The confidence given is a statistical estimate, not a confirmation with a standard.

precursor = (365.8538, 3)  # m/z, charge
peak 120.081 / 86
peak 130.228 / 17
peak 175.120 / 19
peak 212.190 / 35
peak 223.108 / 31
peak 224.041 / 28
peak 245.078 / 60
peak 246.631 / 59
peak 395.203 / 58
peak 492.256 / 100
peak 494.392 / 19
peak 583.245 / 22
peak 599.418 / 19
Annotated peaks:
m/z 175.12: y1
m/z 395.20: y3
m/z 492.26: y4
m/z 246.63: y4(2+)
m/z 245.08: b2
m/z 120.08: Imm-F
Proposed peptides:
1) EDFVLPGYR	high
Molecular formula: C51H74N12O15
Monoisotopic mass: 1094.5397 Da
Precursor mass error: -0.1 ppm
Matched intensity: 69%
Bond coverage: 4 of 8
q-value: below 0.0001
Order not fixed by the main ion series: E1-D2, F3-L5, G7-Y8

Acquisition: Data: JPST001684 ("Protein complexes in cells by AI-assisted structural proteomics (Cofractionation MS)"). The origin of the sample is Bacillus subtilis subsp. subtilis str. 168. Sample conditions: strain: 168. Proteolysis was carried out with trypsin. Data were collected on Q Exactive.